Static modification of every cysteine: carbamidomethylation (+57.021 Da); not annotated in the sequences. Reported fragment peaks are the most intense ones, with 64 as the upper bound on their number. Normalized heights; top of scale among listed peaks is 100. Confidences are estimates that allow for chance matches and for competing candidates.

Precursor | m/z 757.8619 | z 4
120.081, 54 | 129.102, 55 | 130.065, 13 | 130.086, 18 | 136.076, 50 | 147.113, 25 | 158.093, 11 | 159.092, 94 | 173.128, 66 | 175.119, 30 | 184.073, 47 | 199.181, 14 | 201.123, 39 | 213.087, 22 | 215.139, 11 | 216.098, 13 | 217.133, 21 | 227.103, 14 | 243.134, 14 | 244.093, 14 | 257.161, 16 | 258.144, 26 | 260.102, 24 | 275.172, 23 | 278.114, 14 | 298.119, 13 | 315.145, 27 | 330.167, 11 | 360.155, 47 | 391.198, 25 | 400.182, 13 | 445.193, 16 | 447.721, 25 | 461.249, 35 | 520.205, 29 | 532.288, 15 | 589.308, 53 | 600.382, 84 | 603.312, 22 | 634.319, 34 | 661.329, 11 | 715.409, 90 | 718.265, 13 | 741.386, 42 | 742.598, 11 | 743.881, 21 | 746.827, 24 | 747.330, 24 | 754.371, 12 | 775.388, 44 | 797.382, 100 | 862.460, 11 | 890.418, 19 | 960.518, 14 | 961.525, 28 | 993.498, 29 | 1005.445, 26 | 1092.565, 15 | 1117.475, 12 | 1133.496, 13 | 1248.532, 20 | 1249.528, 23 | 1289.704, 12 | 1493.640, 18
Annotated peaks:
147.113 y1 +K
275.172 y2 +Q
461.249 y3 +W
532.288 y4 +A
589.308 y5 +G
775.388 y6 +W
890.418 y7 +D
1005.445 y8 +D
1133.496 y9 +Q
1248.532 y10 +D
746.827 y12^2 +PF
278.114 b2 +[Carbamyl]-SF
391.198 b3 +I
634.319 b5 +KD
797.382 b6 +Y
447.721 b7^2 +P
993.498 b8 +V
1092.565 b9 +V
129.102 y1-18
130.086 y1-17
257.161 y2-18
258.144 y2-17
260.102 b2-18
173.128 SI-28 internal
201.123 SI internal
213.087 DP internal
215.139 IE-28 internal
216.098 DQ-28 internal
243.134 IE internal
244.093 DQ internal
315.145 WQ internal
330.167 SIE internal
360.155 DPF internal
445.193 SIED internal
718.265 PFDQDD internal
120.081 imm. F
136.076 imm. Y
159.092 imm. W
747.330 y12^2 isotope
1249.528 y10 isotope
Best hit: [Carbamyl]-SFIKDYPVVSIEDPFDQDDWGAWQK
Confidence in the match: 90%
Next best: none
Modifications: carbamylation on the N-terminus
Chemical formula: C140H194N32O44
Intensity explained: 67%
Source protein: Alpha-enolase (ENO1, P06733)
Organism: Homo sapiens
Observed mass: 3027.418 Da
Order taken from the database: S1-F2, K4-D5, S10-D13, P14-F15

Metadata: The sample material stems from Homo sapiens. Sample details: clinical group: histologically normal; time: fetal; material: testis; extract: basic reversed-phase peptide fractionation; method: basic reversed-phase fractionation, LTQ Orbitrap Elite; fraction: 11. Protease: trypsin. Fragmentation was carried out by HCD.